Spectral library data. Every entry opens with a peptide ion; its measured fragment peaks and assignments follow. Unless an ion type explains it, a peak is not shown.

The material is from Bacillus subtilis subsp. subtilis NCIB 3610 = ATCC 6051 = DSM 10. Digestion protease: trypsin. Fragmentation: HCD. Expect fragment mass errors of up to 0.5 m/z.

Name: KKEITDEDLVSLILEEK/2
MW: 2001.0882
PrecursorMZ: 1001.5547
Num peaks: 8
257.1 45 b2
276.2 82 y2
386.3 69 b3
405.2 47 y3
518.1 77 y4
715.2 47 b6
831.5 100 y7
992.7 48 precursor-18^2+
Confidence: secure

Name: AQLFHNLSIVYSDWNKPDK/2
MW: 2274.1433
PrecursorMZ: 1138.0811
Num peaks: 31
262.2 10 y2
285.2 15 a3
313.2 59 b3
341.2 13 y3-18
359.2 100 y3
360.2 19 y3 isotope
432.2 8 a4
460.2 13 b4
487.3 27 y4
569.3 33 a5
597.3 47 b5
601.1 14 y5
694.3 16 b6-17
711.3 48 b6
712.3 8 b6 isotope
787.3 41 y6
788.3 19 y6 isotope
807.4 11 b7-17
824.4 45 b7
825.4 19 b7 isotope
839.9 7 y14^2+
911.6 29 b8
989.3 25 y8
1006.5 25 b9-18
1024.4 31 b9
1038.6 17 y17^2+
1105.5 11 b10-18
1123.6 44 b10
1124.6 8 b10 isotope
1152.5 42 y9
1153.5 9 y9 isotope
Confidence: secure

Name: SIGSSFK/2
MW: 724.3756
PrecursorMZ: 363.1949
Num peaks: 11
201.1 8 b2
240.1 2 b3-18
258.2 3 b3
276.1 4 y2-18
294.2 19 y2
345.2 19 b4
381.2 11 y3
468.2 6 y4
507.2 11 y5-18
525.2 100 y5
526.2 13 y5 isotope
Confidence: probable

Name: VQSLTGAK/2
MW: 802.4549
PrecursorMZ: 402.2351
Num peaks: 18
201.1 5 y2-17
211.1 19 b2-17
218.2 8 y2
228.1 24 b2
275.1 21 y3
297.1 3 b3-18
315.1 4 b3
343.8 17 y7-18^2+
358.2 3 y4-18
376.2 29 y4
377.1 3 y4 isotope
489.2 10 y5
576.2 100 y6
577.2 22 y6 isotope
687.3 38 y7-17
688.3 6 y7-17 isotope
704.3 26 y7
705.3 7 y7 isotope
Confidence: secure